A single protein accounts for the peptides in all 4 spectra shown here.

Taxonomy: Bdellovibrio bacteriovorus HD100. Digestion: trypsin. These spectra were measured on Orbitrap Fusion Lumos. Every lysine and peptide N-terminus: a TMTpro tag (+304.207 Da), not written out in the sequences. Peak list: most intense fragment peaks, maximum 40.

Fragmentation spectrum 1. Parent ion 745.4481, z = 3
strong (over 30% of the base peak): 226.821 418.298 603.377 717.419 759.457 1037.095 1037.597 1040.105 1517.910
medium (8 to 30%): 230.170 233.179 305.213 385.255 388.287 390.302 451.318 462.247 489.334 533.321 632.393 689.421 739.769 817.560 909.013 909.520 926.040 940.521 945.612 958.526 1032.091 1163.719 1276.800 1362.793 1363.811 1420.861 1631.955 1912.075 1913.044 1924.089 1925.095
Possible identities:
* LANNPGSIFAQKPIR: 99%
Assigned peaks: intact tag (305.213), y3 (385.255), a1 (390.302), b1 (418.298), b2 (489.334), b3 (603.377), a4 (689.421), b4 (717.419), p-NH3^3+ (739.769), y11^2+ (759.457), y4 (817.560), y14^2+ (909.013), y14^2+ M+1 (909.520), b7-H2O (940.521), y5 (945.612), b7 (958.526), y7 (1163.719), y8 (1276.800), y10 (1420.861), y11 (1517.910), y12 (1631.955)

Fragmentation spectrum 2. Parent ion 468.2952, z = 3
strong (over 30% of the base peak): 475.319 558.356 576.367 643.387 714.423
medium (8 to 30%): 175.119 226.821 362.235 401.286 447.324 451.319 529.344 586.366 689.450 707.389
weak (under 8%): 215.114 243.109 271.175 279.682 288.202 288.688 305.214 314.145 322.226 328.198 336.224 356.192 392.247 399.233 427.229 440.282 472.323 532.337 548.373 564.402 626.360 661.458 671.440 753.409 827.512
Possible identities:
* GITLAGGGALIR: 99%
Assigned peaks: y1 (175.119), int. AGGG (243.109), y2-NH3 (271.175), y2 (288.202), intact tag (305.214), b1 (362.235), y3 (401.286), a2 (447.324), y4 (472.323), b2 (475.319), y5 (529.344), a3 (548.373), b3-H2O (558.356), b3 (576.367), y6 (586.366), y7-NH3 (626.360), y7 (643.387), a4 (661.458), b4-H2O (671.440), b4 (689.450), y8 (714.423), y9 (827.512)

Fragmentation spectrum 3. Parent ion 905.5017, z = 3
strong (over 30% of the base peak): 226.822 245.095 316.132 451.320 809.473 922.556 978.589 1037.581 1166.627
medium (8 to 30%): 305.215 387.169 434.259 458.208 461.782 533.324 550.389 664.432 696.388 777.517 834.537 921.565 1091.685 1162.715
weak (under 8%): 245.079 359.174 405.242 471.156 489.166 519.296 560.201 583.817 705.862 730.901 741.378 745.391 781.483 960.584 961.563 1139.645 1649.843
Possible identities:
* EVYLIDEPM(+15.99)AAAIGSGLNVK: 99%
Assigned peaks: int. DE (245.079), int. PM(+15.99) (245.095), intact tag (305.215), int. PM(+15.99)A (316.132), int. PM(+15.99)AA (387.169), b1 (434.259), y1 (451.320), int. PM(+15.99)AAA (458.208), int. DEPM(+15.99) (489.166), b2 (533.324), y2 (550.389), y3 (664.432), b3 (696.388), y4 (777.517), a4 (781.483), b4 (809.473), y5 (834.537), y6 (921.565), b5 (922.556), y7-H2O (960.584), y7-NH3 (961.563), y7 (978.589), b6 (1037.581), y8 (1091.685), y9 (1162.715), b7 (1166.627)

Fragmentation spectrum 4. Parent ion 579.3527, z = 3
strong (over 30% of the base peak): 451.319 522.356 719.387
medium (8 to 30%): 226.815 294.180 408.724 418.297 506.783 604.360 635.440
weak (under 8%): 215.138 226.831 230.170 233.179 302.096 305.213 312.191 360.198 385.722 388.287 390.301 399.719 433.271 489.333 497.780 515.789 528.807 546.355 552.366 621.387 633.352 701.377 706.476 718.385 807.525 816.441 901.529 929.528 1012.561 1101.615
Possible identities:
* IADDPLTAIAK: 99%
Assigned peaks: int. LT (215.138), int. PLT-H2O (294.180), int. ADD (302.096), intact tag (305.213), int. PLT (312.191), a1 (390.301), b1 (418.297), y1 (451.319), b2 (489.333), y2 (522.356), b3 (604.360), y3 (635.440), b4-H2O (701.377), y4 (706.476), b4 (719.387), y5 (807.525), b5 (816.441), a6 (901.529), b6 (929.528), b7-H2O (1012.561), b8 (1101.615)

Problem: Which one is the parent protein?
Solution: Cell shape-determining protein MreB (mreB, Q6MMA0).

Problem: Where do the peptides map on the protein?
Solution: LANNPGSIFAQKPIR (65-79), EVYLIDEPMAAAIGSGLNVK (138-157), GITLAGGGALIR (291-302), IADDPLTAIAK (318-328).

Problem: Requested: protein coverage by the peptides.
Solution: Residues covered: 58; residues in the protein: 347; coverage: 17%.